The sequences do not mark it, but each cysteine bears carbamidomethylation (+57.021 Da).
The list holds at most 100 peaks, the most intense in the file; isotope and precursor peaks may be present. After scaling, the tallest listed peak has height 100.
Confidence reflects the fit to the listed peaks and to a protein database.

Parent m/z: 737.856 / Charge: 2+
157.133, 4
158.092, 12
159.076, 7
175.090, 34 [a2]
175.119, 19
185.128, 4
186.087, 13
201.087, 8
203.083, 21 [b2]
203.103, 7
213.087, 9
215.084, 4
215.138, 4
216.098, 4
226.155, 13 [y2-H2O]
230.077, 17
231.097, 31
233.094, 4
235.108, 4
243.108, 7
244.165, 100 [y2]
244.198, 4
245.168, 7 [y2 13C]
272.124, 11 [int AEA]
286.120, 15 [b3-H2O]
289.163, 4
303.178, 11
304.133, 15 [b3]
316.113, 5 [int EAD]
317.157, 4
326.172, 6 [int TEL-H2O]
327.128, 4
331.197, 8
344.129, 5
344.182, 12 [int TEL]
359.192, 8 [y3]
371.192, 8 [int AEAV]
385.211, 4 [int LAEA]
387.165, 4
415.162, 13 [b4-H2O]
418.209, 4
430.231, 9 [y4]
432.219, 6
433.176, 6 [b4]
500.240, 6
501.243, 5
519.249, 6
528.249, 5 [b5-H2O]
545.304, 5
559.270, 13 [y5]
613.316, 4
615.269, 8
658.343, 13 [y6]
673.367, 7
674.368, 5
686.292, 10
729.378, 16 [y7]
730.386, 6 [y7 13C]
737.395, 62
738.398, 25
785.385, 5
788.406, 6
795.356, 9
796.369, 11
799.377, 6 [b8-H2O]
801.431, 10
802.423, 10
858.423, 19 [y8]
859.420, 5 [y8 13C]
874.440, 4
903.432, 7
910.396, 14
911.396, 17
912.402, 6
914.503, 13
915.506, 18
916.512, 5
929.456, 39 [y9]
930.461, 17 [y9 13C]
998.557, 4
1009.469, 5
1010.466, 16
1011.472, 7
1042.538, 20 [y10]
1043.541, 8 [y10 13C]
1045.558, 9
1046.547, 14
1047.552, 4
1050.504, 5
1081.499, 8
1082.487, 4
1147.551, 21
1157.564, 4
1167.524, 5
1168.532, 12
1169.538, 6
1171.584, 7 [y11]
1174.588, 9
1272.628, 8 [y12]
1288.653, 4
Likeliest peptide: AMTELAEAVEADPK
P(correct): 0.99
Elemental formula: C62H103N15O24S
Calculated monoisotopic mass: 1473.7021 Da
Backbone bonds with an ion: 11 of 13
Protein match: Poly(3-hydroxybutyrate) polymerase (phaC1, Q1LNN7)
Protein positions: 233-246
Protein's organism: Cupriavidus metallidurans
Neutral mass: 1473.697 Da
Further peaks fit a co-eluting peptide: NANQMLQQLEQR, charge 2, m/z 736.87; its peaks: 175.12: y1 | 186.09: b2 | 303.18: y2 | 432.22: y3 | 545.30: y4 | 673.37: y5 | 914.50: y7

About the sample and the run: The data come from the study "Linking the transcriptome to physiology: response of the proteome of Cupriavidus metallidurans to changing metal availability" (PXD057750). Source species: Cupriavidus metallidurans CH34. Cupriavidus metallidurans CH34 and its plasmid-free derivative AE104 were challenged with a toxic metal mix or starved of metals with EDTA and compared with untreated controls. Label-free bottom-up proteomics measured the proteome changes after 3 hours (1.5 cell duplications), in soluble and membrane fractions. Experimental condition: medium: Tris-buffered mineral salt medium with sodium gluconate. Protease: trypsin. MS/MS on Orbitrap Exploris 480, fragmentation by HCD.